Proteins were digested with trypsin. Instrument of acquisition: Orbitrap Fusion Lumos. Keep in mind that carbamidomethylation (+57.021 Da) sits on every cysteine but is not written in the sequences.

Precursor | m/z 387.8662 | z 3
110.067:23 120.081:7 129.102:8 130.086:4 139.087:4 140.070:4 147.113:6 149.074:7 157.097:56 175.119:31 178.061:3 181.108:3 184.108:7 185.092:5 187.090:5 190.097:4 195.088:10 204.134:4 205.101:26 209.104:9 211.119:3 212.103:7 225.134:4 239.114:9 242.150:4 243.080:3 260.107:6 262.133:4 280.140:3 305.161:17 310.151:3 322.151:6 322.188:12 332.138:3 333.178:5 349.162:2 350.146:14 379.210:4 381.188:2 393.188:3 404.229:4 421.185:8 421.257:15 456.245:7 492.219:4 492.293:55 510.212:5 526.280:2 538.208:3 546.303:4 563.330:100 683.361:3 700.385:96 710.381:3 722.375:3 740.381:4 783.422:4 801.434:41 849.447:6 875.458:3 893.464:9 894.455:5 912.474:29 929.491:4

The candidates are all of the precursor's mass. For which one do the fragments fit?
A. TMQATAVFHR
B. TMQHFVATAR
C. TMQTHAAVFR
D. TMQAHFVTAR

(C)

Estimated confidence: high, 99%
What each peak is: Imm-F 120.081; y1 175.119; int HA-CO 181.108; a2 205.101; int HA 209.104; int TH-CO 211.119; int TH 239.114; int AAV 242.150; int MQ 260.107; int HAA 280.140; y2-NH3 305.161; int THA 310.151; y2 322.188; int HAAV 379.210; int THAA 381.188; y3-NH3 404.229; y3 421.257; y8-H2O++ 456.245; y4 492.293; y5-NH3 546.303; y5 563.330; y6-NH3 683.361; y6 700.385; y7-H2O 783.422; y7 801.434; y8-NH3 912.474; y8 929.491